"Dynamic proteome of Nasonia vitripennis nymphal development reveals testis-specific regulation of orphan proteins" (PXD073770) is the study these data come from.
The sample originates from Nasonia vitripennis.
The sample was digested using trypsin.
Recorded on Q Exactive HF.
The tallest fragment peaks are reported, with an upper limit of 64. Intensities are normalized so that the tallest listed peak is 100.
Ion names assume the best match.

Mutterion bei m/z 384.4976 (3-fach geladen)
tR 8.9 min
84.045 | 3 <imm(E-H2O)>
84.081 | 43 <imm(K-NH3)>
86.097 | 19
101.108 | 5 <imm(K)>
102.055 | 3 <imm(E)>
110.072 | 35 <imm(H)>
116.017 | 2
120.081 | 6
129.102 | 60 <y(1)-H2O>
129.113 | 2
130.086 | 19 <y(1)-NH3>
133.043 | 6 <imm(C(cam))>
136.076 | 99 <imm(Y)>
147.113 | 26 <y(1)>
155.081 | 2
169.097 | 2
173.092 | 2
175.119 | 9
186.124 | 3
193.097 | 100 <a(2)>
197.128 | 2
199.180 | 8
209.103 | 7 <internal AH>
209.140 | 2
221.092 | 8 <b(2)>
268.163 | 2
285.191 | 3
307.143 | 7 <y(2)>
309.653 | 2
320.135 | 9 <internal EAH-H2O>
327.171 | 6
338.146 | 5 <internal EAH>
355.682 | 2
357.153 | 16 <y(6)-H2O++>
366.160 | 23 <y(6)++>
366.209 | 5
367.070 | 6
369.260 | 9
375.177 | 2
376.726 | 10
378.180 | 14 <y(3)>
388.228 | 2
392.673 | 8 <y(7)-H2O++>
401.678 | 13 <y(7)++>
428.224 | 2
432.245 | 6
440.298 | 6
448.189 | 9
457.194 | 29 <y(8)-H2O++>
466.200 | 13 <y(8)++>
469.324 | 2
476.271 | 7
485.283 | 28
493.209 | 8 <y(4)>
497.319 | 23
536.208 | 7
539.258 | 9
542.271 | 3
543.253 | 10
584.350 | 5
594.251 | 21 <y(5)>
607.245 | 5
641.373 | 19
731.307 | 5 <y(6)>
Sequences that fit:
  GYEAHTDAC(+57.02)K [99%]
Formula: C47H70N14O18S
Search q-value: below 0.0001
From protein: NADH dehydrogenase [ubiquinone] 1 alpha subcomplex subunit 10, mitochondrial (100115287, A0A7M6W8E2)
Position in protein: 208-217
Protein's organism: Nasonia vitripennis
Order not shown by the fragments: G1-Y2
Likely also present: KGVPVNR, 2+, precursor 385.24. Ions: y(1) 175.119, b(2) 186.124, b(3) 285.191, y(3) 388.228, y(4) 485.283, y(5) 584.350, y(6) 641.373